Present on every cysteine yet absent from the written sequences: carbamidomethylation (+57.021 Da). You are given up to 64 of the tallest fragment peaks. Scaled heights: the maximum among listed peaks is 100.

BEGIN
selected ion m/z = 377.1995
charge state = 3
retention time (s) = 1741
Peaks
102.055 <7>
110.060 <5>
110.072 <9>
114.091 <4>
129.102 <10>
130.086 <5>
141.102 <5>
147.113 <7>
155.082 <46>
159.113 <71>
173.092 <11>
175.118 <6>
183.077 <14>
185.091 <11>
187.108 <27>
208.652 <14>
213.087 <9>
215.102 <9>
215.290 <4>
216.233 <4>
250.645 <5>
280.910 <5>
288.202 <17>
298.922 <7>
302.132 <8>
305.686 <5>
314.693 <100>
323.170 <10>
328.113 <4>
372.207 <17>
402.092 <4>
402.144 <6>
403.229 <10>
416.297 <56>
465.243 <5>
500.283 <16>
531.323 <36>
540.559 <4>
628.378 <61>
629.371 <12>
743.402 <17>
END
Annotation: y(1)+ +K at 147.113 | y(3)+ +LR at 416.297 | y(3)++ at 208.652 | y(4)+ +D at 531.323 | y(5)+ +P at 628.378 | y(5)++ at 314.693 | y(6)+ +D at 743.402 | y(6)++ at 372.207 | y(1)-H2O+ at 129.102 | y(1)-NH3+ at 130.086 | y(5)-H2O++ at 305.686 | b(2)-H2O+ at 183.077 | a(1)+ at 102.055 | a(2)+ at 173.092 | internal-SV-CO at 159.113 | internal-DP-CO at 185.091 | internal-SV at 187.108 | internal-DP at 213.087 | internal-VD at 215.102 | internal-SVD at 302.132 | internal-DPD at 328.113
Candidate sequences:
1. EASVDPDLRK	99%
Mods: none
Monoisotopic mass: 1128.5775 Da
Explained intensity: 73%
Bond coverage: 5 of 9
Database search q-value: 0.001
Neutral mass: 1128.577 Da
Stretches of unproven order: E1-V4, L8-R9

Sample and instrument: Source species: Sus scrofa domesticus. The digest was prepared with trypsin. These are HCD spectra acquired on Q Exactive HF.